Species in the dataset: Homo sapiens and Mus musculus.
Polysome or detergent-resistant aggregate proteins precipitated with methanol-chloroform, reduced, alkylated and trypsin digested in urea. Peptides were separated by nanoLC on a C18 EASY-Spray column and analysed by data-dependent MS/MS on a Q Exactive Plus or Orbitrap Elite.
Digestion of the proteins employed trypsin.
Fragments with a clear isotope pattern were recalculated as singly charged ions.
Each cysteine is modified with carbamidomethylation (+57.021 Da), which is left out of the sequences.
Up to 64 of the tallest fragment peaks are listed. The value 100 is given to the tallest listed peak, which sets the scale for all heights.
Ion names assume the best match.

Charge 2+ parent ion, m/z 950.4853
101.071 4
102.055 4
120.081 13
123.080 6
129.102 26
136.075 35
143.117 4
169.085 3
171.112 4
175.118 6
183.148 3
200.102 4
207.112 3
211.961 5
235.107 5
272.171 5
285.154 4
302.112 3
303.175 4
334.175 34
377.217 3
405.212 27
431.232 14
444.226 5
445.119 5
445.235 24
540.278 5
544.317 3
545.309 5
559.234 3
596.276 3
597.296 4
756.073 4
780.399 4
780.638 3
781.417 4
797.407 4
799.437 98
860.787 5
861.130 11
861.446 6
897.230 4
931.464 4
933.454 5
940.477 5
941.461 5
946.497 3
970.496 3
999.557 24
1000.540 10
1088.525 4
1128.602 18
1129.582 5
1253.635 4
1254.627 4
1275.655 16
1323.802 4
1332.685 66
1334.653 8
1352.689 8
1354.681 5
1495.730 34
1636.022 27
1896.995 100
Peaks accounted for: 175.12 = y1+; 303.18 = y2+; 431.23 = y3+; 544.32 = y4+; 799.44 = y7+; 999.56 = y8+; 1128.60 = y9+; 1275.66 = y10+; 1332.69 = y11+; 1495.73 = y12+; 171.11 = b2+; 334.18 = b3+; 405.21 = b4+; 781.42 = y7-H2O+; 143.12 = a2+; 377.22 = a4+; 941.46 = p-H2O++; 207.11 = internal-YA-CO; 235.11 = internal-YA; 101.07 = imm Q; 102.06 = imm E; 120.08 = imm F; 136.08 = imm Y
First choice: GIYAYGFEK[+72.0211]PSAIQQR
Assignment confidence: leaning
Other candidates: none found
Neutral mass: 1898.956 Da